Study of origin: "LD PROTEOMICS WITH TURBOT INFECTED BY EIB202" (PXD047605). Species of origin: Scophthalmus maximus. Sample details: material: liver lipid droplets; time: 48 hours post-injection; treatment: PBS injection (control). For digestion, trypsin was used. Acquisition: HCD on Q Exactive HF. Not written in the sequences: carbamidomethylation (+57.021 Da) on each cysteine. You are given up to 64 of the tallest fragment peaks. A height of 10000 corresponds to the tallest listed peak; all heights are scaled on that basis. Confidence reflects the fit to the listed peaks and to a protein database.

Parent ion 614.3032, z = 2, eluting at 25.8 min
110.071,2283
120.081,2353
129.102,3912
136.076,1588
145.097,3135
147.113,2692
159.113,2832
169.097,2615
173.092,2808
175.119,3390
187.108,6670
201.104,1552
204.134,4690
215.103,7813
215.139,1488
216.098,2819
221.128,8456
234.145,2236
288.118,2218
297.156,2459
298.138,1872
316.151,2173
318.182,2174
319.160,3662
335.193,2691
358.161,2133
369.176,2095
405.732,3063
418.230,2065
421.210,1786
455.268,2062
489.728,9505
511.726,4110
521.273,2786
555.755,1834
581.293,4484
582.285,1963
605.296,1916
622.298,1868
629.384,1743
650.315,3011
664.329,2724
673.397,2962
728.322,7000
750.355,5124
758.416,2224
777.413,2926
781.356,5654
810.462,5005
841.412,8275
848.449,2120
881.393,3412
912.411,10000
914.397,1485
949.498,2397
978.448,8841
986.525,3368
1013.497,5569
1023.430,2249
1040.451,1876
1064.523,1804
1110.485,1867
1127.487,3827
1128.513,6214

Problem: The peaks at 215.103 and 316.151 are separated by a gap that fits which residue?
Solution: The gap equals 101.048 and corresponds to threonine (T), which has a residue mass of 101.048.

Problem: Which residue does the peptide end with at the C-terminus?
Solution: It is lysine (K).

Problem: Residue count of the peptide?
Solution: 11 residues.

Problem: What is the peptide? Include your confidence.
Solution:
1) VDTALM(+15.99)YVDGK (confidence 99%)

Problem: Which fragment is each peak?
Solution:
129.102 y1-18
136.076 immonium Y
147.113 y1
187.108 a2
204.134 y2
215.103 b2
288.118 int(DTA)
298.138 b3-18
316.151 b3
319.160 y3
369.176 b4-18
418.230 y4
421.210 y7^2+
555.755 y10-18^2+
581.293 y5
605.296 precursor-18^2+
664.329 y6-64
728.322 y6
777.413 y7-64
841.412 y7
848.449 y8-64
949.498 y9-64
1013.497 y9
1064.523 y10-64

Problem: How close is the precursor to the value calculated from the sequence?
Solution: The m/z should be 614.2999 in theory, so the error is +5.3 ppm.

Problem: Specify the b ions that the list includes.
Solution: b2 and b3.

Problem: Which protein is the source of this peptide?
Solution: Aldo-keto reductase family 7, member A3 (aflatoxin aldehyde reductase) (akr7a3, A0A8D3BNR0), residues 65 to 75 (other genes whose proteins hold it: 1).

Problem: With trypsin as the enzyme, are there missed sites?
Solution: None.